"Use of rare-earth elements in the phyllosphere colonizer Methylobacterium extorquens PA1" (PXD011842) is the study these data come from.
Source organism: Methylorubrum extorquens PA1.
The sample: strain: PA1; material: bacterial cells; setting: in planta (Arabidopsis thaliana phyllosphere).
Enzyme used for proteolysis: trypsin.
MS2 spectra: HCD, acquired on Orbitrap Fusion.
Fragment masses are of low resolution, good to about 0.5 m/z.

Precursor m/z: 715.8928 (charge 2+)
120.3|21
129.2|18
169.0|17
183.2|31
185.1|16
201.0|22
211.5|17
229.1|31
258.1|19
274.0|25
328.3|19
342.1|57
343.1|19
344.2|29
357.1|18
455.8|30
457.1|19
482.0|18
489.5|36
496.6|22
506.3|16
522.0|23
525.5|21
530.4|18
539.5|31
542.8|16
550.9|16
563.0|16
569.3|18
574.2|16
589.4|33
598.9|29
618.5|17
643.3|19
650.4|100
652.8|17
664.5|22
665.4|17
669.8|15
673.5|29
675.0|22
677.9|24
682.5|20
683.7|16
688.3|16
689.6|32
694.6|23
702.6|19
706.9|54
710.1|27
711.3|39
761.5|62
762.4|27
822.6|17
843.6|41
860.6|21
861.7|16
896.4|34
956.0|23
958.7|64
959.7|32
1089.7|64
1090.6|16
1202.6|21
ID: MPLMDGIALSLAAK
How sure: firm, 99%
Other candidates: n/a
Elemental formula: C63H111N15O18S2 | Calculated monoisotopic mass: 1429.7673 Da | Mass error: +2.6 ppm | Explained intensity: 34% | Protein match: Response regulator (BK022_08310, A0A1S1P7C4) | Residues: 57-70 | Species: Methylorubrum extorquens
Marked peaks:
120.3|21 none
129.2|18 y1-H2O+
169.0|17 none
183.2|31 none
185.1|16 none
201.0|22 a2+ or y2-NH3+
211.5|17 none
229.1|31 b2+
258.1|19 none
274.0|25 none
328.3|19 none
342.1|57 b3+
343.1|19 none
344.2|29 none
357.1|18 none
455.8|30 none
457.1|19 none
482.0|18 none
489.5|36 y5+
496.6|22 none
506.3|16 none
522.0|23 none
525.5|21 none
530.4|18 none
539.5|31 none
542.8|16 none
550.9|16 none
563.0|16 none
569.3|18 none
574.2|16 none
589.4|33 none
598.9|29 none
618.5|17 none
643.3|19 none
650.4|100 y13++
652.8|17 none
664.5|22 none
665.4|17 none
669.8|15 none
673.5|29 y7+
675.0|22 none
677.9|24 none
682.5|20 none
683.7|16 none
688.3|16 none
689.6|32 none
694.6|23 none
702.6|19 none
706.9|54 parent-H2O++
710.1|27 none
711.3|39 none
761.5|62 none
762.4|27 none
822.6|17 none
843.6|41 y9+
860.6|21 none
861.7|16 none
896.4|34 none
956.0|23 none
958.7|64 y10+
959.7|32 y10+ iso1
1089.7|64 y11+
1090.6|16 y11+ iso1
1202.6|21 y12+